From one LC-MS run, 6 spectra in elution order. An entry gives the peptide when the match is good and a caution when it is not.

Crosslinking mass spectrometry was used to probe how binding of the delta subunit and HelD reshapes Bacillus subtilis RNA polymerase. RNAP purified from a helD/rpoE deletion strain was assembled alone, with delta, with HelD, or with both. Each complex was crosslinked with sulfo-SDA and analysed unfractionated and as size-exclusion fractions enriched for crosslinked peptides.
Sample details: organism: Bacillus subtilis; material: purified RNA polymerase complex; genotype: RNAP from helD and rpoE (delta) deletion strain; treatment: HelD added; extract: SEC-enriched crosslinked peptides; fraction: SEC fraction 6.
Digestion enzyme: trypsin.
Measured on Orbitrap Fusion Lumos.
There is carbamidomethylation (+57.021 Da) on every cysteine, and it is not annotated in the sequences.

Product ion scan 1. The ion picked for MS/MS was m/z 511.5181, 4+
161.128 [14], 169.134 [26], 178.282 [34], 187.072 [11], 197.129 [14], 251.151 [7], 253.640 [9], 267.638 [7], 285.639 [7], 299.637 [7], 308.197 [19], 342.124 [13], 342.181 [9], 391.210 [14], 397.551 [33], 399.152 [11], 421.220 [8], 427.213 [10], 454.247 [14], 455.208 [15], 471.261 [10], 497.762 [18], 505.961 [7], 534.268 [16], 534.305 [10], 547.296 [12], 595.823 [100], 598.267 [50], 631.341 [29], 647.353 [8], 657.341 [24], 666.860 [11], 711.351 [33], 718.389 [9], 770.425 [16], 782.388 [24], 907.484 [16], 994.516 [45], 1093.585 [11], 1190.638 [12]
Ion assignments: y7+ 711.351; y8+ +A 782.388; y9++ +A 427.213; b12+ 1190.638; b12++ 595.823; b13++ +A 631.341; b14++ +A 666.860
Suggested sequence: ELKYGLAASSAVAAGAGMTFK (possible)
Observed mass: 2042.043 Da

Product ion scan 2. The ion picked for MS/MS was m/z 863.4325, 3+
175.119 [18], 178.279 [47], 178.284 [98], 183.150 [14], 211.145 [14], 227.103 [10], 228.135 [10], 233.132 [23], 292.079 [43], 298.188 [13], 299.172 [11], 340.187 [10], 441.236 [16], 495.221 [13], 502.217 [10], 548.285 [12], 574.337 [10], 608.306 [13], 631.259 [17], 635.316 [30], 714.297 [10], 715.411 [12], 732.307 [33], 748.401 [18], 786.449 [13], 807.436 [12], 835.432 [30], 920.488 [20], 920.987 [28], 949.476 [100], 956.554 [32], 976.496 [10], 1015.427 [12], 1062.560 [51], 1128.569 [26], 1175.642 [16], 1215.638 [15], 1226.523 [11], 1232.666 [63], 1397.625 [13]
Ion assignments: y1+ +R 175.119; b2+ +MC 292.079; b4+ +PI 502.217; b5+ +E 631.259; b6+ +T 732.307; b9+ +PEG 1015.427; b11+ +PN 1226.523; y15-NH3++ 807.436; y17-NH3++ 920.488; b6-H2O+ 714.297; internal PI-CO 183.150; internal PI 211.145; internal PE 227.103; internal NI 228.135; internal PIE 340.187; internal PIET 441.236; internal PEGPN 495.221; internal PEGPNI 608.306; y17-NH3++ isotope 920.987
Suggested sequence: MCPIETPEGPNIGLINSLSRYAR (likely)
Observed mass: 2587.276 Da

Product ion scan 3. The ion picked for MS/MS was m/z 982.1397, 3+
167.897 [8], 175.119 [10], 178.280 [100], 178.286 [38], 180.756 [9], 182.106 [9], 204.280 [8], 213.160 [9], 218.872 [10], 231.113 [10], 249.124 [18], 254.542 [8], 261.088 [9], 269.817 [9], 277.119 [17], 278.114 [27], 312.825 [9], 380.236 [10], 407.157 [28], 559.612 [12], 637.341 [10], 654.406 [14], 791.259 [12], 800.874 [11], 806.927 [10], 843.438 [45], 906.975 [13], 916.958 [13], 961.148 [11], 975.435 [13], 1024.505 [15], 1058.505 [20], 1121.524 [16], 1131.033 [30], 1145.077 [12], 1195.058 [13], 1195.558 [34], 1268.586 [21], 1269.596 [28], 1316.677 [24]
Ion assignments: none
Suggested sequence: unassigned
Observed mass: 2943.397 Da

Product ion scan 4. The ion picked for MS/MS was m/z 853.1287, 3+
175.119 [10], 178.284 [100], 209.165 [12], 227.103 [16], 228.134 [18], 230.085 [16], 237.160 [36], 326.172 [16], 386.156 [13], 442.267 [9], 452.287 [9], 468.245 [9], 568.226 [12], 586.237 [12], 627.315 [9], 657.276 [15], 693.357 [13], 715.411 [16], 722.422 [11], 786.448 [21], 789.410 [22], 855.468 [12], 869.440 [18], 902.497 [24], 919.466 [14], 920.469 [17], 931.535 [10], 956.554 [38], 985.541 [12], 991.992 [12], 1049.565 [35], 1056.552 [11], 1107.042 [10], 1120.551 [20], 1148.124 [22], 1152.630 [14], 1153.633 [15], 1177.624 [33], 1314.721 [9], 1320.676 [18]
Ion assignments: none
Suggested sequence: unidentified
Observed mass: 2556.364 Da

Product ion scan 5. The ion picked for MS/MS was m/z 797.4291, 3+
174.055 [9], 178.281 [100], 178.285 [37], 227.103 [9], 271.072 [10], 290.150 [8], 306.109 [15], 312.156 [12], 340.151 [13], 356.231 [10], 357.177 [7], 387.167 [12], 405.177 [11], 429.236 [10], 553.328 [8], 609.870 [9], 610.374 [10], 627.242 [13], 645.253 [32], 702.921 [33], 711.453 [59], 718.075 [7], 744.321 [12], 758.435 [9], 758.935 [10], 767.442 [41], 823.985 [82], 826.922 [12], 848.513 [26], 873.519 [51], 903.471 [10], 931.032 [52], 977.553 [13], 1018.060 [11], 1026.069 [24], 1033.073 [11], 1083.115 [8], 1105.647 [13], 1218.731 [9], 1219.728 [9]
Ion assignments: none
Suggested sequence: unidentified
Observed mass: 2389.265 Da

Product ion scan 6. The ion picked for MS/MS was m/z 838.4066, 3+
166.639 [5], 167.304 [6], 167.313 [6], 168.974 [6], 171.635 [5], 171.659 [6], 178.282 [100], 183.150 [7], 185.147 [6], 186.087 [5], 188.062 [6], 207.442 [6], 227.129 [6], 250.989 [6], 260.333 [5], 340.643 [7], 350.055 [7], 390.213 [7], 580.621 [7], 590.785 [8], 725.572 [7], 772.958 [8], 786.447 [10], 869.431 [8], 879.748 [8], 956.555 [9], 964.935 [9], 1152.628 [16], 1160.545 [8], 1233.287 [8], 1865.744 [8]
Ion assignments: none
Suggested sequence: none found
Observed mass: 2512.198 Da